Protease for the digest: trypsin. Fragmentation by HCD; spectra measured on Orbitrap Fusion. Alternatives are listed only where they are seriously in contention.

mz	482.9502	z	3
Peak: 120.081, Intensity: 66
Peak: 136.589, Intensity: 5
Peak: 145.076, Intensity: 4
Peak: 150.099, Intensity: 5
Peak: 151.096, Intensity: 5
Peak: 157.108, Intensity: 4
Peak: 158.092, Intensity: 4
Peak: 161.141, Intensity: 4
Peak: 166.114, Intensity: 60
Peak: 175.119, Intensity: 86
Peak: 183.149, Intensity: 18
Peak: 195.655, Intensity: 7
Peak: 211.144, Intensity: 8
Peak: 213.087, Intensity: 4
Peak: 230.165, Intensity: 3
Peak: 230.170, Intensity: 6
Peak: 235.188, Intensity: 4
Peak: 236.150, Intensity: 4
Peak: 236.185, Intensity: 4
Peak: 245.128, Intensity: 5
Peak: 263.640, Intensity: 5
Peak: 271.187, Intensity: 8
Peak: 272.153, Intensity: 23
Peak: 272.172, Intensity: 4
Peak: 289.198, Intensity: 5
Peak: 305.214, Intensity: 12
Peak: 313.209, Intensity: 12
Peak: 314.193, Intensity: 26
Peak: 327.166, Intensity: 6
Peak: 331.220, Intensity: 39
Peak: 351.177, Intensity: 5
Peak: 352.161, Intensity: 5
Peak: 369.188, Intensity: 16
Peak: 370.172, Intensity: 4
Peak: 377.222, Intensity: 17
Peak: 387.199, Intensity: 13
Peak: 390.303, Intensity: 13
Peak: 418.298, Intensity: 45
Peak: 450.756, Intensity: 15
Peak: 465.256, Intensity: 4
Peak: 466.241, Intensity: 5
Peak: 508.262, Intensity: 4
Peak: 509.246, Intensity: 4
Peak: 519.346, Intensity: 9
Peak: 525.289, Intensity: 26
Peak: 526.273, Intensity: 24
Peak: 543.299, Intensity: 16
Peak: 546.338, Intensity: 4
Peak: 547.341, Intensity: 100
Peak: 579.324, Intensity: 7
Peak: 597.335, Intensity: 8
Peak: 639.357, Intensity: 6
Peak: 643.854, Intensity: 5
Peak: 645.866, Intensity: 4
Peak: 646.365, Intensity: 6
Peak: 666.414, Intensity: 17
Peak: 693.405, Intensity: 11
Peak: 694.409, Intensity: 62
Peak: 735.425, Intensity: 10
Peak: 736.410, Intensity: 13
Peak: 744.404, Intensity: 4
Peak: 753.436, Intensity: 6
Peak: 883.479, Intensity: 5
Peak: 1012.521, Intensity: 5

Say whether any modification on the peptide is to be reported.
Yes. Mods: a TMTpro tag on the N-terminus.

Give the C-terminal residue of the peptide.
Arginine, i.e. R.

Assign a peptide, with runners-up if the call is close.
[TMTpro]-IEFPLPDRR
Confidence in the match: 99%

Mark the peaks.
547.341 b2
175.119 y1
120.081 immonium F
694.409 b3
166.114 y2^2
418.298 b1
331.220 y2
314.193 y2-NH3
525.289 y4-H2O
526.273 y4-NH3
272.153 y4^2
183.149 internal-PL-CO
666.414 a3
377.222 y6^2
369.188 internal-PDR
543.299 y4
450.756 y7^2
390.303 a1
736.410 y6-NH3
313.209 y2-H2O
305.214 cleaved tag
735.425 y6-H2O
519.346 a2
211.144 internal-PL
579.324 internal-PLPDR
753.436 y6
639.357 y5-NH3
1012.521 y8-NH3
883.479 y7-NH3
263.640 y4-NH3^2
245.128 internal-FP
157.108 y1-H2O
158.092 y1-NH3
213.087 internal-PD

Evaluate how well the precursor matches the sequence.
Calculation gives m/z 482.9511, hence an error of -1.9 ppm.

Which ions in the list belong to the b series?
b1, b2 and b3.

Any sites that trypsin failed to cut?
Missed after R8; count 1.